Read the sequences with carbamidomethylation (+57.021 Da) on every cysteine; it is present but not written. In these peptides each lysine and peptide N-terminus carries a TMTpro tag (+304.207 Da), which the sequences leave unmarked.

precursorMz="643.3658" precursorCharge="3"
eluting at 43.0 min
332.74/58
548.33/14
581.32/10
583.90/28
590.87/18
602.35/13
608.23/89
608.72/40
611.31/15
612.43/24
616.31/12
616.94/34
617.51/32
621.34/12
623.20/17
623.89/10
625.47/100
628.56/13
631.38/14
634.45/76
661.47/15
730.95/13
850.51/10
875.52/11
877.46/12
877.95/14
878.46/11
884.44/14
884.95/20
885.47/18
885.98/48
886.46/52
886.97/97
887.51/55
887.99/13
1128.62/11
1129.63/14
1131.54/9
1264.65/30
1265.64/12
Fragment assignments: y3²⁺ = 332.74; y5 = 850.51; y11²⁺ = 730.95; b2 = 581.32; b9 = 1264.65; b10²⁺ = 661.47; b11²⁺ = 877.95; b8-H2O = 1131.54; b9-H2O²⁺ = 623.89; b9 M+1 = 1265.64
Possible peptides:
- YIHTTASAN(deam)GKR (tentative)

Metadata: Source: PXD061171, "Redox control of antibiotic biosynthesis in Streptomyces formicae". organism=Streptomyces formicae. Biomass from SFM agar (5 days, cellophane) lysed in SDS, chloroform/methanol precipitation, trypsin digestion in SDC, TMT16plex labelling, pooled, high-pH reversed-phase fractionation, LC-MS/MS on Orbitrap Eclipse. The protein sample was treated with trypsin for digestion. Note that the data were acquired on Orbitrap Eclipse with CID fragmentation. Low-resolution MS/MS; allow 0.5 m/z on fragment masses.